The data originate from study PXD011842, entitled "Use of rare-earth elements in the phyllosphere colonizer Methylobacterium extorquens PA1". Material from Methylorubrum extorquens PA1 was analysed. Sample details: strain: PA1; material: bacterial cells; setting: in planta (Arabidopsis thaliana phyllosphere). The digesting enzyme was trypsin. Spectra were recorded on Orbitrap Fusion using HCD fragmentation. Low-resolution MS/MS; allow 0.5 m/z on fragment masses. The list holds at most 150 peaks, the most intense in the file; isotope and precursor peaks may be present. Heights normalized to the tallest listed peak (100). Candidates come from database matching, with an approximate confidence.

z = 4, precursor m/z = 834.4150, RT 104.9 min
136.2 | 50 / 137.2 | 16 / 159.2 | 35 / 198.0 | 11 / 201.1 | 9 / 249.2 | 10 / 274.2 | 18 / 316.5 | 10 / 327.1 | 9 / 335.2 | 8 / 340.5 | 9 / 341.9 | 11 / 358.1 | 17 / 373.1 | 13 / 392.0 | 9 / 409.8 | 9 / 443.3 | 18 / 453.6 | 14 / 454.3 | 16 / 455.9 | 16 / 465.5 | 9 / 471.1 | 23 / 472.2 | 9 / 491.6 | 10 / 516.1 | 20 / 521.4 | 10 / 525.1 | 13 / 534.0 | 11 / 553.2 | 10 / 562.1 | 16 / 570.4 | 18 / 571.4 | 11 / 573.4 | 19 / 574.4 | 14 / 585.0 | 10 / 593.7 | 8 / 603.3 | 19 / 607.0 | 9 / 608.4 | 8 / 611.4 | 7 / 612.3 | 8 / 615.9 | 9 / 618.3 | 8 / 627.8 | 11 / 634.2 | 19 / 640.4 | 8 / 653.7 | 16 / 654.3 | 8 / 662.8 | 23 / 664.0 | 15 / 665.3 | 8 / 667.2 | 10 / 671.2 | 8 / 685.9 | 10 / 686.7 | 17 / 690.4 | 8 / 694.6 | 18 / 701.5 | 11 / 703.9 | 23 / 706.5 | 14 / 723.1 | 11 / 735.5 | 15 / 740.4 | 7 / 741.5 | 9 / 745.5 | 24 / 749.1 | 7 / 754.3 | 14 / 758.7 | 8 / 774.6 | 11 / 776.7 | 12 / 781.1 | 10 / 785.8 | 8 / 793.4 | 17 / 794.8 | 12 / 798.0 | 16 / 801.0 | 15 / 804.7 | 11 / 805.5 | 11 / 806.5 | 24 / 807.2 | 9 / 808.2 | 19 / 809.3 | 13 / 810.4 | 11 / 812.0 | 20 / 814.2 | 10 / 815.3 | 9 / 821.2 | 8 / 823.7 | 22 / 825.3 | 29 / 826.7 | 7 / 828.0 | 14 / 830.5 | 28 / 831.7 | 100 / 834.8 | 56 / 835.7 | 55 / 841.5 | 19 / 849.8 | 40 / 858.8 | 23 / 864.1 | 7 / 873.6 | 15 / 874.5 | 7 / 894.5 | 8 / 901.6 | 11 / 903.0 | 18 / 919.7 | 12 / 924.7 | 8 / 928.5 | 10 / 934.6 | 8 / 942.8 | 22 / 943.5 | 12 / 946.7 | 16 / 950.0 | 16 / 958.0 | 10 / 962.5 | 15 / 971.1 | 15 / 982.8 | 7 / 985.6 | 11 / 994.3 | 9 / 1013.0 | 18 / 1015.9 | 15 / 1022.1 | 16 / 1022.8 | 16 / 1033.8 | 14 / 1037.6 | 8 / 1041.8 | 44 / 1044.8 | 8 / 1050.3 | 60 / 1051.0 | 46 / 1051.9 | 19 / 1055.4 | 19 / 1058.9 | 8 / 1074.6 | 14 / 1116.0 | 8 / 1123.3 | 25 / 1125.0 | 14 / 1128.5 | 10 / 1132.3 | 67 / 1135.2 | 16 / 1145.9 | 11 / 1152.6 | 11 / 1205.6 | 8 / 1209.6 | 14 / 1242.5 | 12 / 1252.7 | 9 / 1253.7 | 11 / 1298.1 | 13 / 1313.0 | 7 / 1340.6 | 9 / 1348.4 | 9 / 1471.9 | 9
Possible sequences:
* AGDNIVSSTDLYGGTWNLFAHTLAEQGIEVR [99%]
Molecular formula: C147H224N40O49
Precursor error: +1.3 ppm
Bonds covered: 10 of 30
Residues whose order the peaks leave open: A1-N4, V6-Y12, G13-W16, N17-A20, H21-L23, A24-E25, I28-E29, V30-R31
What each peak is:
- 136.2: Y immonium
- 159.2: W immonium
- 274.2: y2
- 358.1: b4
- 471.1: b5
- 472.2: b5 13C
- 516.1: y4
- 553.2: b6-NH3
- 573.4: y5
- 640.4: b7-NH3
- 701.5: y6
- 849.8: y15²⁺
- 901.6: y8
- 1041.8: b20²⁺
- 1050.3: y19²⁺
- 1055.4: b11-H2O
- 1252.7: y11